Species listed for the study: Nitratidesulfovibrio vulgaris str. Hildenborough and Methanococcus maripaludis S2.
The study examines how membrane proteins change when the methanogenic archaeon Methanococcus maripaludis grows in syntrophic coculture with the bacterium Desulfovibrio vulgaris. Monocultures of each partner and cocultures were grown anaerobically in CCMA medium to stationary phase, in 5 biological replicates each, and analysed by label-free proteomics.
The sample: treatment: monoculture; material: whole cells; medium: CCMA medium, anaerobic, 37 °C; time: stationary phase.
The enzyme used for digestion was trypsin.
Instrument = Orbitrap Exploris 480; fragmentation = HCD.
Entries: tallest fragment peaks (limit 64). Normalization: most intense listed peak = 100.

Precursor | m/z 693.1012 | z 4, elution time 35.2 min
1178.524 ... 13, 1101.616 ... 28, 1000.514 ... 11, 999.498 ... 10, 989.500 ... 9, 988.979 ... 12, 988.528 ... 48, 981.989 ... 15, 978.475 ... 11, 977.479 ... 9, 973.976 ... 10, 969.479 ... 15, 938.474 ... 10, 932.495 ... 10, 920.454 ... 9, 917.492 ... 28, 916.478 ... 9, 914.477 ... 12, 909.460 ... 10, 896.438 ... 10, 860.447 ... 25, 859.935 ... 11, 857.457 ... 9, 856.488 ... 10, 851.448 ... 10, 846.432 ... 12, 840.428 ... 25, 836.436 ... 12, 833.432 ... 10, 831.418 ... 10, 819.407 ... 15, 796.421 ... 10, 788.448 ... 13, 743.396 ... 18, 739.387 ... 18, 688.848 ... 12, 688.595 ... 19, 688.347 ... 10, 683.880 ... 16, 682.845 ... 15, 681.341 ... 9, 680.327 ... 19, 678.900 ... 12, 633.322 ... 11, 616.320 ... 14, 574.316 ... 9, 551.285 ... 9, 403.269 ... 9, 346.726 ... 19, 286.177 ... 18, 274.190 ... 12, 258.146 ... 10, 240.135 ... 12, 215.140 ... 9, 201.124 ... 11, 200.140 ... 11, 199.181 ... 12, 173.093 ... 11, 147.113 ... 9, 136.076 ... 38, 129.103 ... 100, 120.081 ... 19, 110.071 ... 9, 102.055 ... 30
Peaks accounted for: 147.113: y1 | 551.285: y4 | 680.327: y5 | 682.845: y11^2 | 739.387: y12^2 | 860.447: y14^2 | 988.979: b17^2 | 129.103: y1-H2O | 851.448: y14-H2O^2 | 616.320: b5-H2O | 688.595: precursor-H2O^4 | 688.848: precursor-NH3^4 | 102.055: imm(E) | 136.076: imm(Y)
Assignment: KYNLDADTEELIKEAENIEEKM[Oxidation]K (90%)
Formula: C118H193N29O45S
Theoretical neutral mass: 2768.3426 Da
Intensity explained: 33%
Protein match: PAC2 family protein (HNP90_000811, A0A7J9PF89)
Taxon: Methanococcus maripaludis
Precursor neutral mass: 2768.376 Da
Probably co-isolated: TAILAETLLEGGAK (2+), giving 173.093: b2 | 286.177: b3 | 788.448: y8 | 917.492: y9 | 988.528: y10 | 1101.616: y11